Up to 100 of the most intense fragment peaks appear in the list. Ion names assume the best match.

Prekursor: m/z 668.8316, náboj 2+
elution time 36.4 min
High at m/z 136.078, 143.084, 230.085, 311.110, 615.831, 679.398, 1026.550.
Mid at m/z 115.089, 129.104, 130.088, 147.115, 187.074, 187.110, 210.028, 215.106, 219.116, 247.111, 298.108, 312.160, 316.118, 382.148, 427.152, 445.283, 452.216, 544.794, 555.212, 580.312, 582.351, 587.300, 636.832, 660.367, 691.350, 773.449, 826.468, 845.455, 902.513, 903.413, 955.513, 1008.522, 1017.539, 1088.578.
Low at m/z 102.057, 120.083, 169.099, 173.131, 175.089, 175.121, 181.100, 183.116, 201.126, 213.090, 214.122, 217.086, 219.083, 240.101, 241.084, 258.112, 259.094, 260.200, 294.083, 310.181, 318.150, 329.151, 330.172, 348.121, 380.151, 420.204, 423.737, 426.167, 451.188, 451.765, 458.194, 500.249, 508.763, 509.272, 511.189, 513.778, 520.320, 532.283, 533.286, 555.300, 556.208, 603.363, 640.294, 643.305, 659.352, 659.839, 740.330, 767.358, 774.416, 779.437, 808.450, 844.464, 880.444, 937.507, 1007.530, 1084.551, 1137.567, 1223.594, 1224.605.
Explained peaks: 147.115 = y(1) | 260.200 = y(2) | 445.283 = y(4) | 679.398 = y(6) | 826.468 = y(7) | 955.513 = y(8) | 1026.550 = y(9) | 513.778 = y(9)++ | 587.300 = y(10)++ | 311.110 = b(2) | 382.148 = b(3) | 511.189 = b(4) | 129.104 = y(1)-H2O | 130.088 = y(1)-NH3 | 937.507 = y(8)-H2O | 555.300 = y(10)-CH4SO++ | 247.111 = b(2)-CH4SO | 318.150 = b(3)-CH4SO | 636.832 = parent-CH4SO++ | 420.204 = internal PHGQ | 102.057 = Imm-E | 120.083 = Imm-F | 136.078 = Imm-Y
Peptide: YM[Oxidation]AEFPHGQLK 0.99
Modifications: oxidation on M2 | Elemental formula: C61H89N15O17S | Calculated mass: 1335.6282 Da | Precursor error: +15.3 ppm | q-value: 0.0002
Another precursor seems to contribute: LSEYALQQQEK/2 at m/z 668.85, with 201.126 = b(2) | 330.172 = b(3) | 532.283 = y(4) | 844.464 = y(7) | 1007.530 = y(8)

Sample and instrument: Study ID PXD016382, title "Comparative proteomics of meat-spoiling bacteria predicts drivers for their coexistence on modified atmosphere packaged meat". Experimental condition: material: bacterial cells; medium: meat simulation medium; time: exponential growth phase. Digest: trypsin. Which instrument and fragmentation? Q Exactive HF-X and HCD.